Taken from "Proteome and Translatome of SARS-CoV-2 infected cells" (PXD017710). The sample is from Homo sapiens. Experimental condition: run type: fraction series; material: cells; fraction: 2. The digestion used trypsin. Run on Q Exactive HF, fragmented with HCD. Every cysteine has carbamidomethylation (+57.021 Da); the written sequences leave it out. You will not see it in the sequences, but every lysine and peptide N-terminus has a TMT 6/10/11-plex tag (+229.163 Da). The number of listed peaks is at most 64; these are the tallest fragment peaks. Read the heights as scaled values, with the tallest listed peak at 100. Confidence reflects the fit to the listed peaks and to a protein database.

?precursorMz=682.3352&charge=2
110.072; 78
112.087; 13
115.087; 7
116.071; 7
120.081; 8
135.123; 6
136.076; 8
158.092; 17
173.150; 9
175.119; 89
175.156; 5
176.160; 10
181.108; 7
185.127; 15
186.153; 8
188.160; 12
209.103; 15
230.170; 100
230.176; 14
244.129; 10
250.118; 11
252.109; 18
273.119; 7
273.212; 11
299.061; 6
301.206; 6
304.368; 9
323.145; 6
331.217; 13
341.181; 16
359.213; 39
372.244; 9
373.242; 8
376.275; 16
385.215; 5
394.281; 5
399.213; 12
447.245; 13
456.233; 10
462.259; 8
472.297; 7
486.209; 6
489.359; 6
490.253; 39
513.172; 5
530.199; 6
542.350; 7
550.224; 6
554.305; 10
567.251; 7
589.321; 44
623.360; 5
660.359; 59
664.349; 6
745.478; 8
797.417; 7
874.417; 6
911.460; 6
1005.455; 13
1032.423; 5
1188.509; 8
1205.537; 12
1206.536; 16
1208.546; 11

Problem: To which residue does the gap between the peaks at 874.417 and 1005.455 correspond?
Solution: The gap is 131.038, which matches methionine (M), residue mass 131.040.

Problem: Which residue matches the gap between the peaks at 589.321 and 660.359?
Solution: Taking the difference yields 71.038, in agreement with alanine (A), residue mass 71.037.

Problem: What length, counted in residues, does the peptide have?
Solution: 9 residues long.

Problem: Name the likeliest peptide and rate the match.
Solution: EMVAHNYDR (prob. 0.99)

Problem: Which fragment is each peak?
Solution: 110.072 [imm. H]; 112.087 [imm. R-NH3]; 136.076 [imm. Y]; 158.092 [y1-NH3]; 175.119 [y1]; 181.108 [int. AH-CO]; 209.103 [int. AH]; 230.170 [whole tag]; 252.109 [int. HN]; 273.119 [y2-NH3]; 323.145 [int. AHN]; 331.217 [a1]; 359.213 [b1]; 399.213 [b5++]; 456.233 [b6++]; 462.259 [a2]; 486.209 [int. AHNY]; 490.253 [b2]; 530.199 [int. HNYD]; 550.224 [y4-NH3]; 567.251 [y4]; 589.321 [b3]; 660.359 [b4]; 797.417 [b5]; 874.417 [y7]; 911.460 [b6]; 1005.455 [y8]

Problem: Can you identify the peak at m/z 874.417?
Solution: The ion y7 accounts for m/z 874.417: the last 7 residues (VAHNYDR), charge 1+.